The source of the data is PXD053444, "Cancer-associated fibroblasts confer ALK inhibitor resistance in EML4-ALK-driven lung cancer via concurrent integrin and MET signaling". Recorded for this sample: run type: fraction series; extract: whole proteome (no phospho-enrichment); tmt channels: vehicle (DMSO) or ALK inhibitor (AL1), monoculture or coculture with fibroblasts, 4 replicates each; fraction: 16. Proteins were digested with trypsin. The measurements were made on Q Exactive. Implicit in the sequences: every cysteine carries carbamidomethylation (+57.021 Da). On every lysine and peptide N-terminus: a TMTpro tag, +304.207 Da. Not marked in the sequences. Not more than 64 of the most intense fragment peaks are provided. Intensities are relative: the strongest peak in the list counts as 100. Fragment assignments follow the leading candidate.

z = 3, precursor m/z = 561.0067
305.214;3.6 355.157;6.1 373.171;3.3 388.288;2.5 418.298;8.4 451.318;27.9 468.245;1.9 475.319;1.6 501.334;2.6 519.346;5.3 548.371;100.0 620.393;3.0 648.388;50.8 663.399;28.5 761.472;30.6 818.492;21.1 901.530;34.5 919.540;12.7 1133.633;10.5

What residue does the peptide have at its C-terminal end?
K, that is, lysine.

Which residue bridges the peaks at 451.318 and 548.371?
That is a gap of 97.053, so it matches proline (P) (residue mass 97.053).

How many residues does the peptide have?
10 amino acid residues.

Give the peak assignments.
305.214 cleaved tag | 373.171 int(GTVD) | 418.298 b_1 | 451.318 y_1 | 501.334 b_2-H2O | 519.346 b_2 | 548.371 y_2 | 620.393 a_3 | 648.388 b_3 | 663.399 y_3 | 761.472 b_4 | 818.492 b_5 | 901.530 b_6-H2O | 919.540 b_6 | 1133.633 b_8

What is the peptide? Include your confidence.
LTELGTVDPK (confidence 99%)

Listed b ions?
b1, b2, b3, b4, b5, b6 and b8.